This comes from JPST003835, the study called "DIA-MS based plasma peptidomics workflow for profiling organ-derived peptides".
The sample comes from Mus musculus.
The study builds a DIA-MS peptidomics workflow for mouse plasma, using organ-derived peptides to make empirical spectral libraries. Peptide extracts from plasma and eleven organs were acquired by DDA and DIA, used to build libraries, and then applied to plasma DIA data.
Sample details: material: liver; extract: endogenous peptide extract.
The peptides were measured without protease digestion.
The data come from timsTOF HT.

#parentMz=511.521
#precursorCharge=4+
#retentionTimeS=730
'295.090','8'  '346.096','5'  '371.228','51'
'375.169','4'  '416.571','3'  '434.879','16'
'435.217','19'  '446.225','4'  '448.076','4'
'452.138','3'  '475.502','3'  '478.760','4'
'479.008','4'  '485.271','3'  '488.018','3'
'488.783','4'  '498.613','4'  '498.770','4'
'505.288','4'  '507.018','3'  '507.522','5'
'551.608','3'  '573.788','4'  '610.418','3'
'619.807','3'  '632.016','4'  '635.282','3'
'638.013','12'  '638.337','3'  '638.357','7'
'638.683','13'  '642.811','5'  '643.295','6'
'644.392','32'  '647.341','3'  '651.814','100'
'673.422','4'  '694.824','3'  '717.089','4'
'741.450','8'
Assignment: SSRAEVRTHYDPPRKLM, 90%
Modified residues: none | Molecular formula: C87H143N29O26S | Calculated monoisotopic mass: 2042.0480 Da | Share of listed intensity explained: 65% | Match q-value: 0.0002 | Measured neutral mass: 2042.055 Da
Peak identities: 644.392 -> y5 | 741.450 -> y6 | 371.228 -> y6++ | 651.814 -> b11++ | 434.879 -> b11+++ | 551.608 -> b14+++ | 632.016 -> b16+++ | 642.811 -> b11-H2O++ | 643.295 -> b11-NH3++ | 507.018 -> precursor-H2O++++ | 435.217 -> b11+++ M+1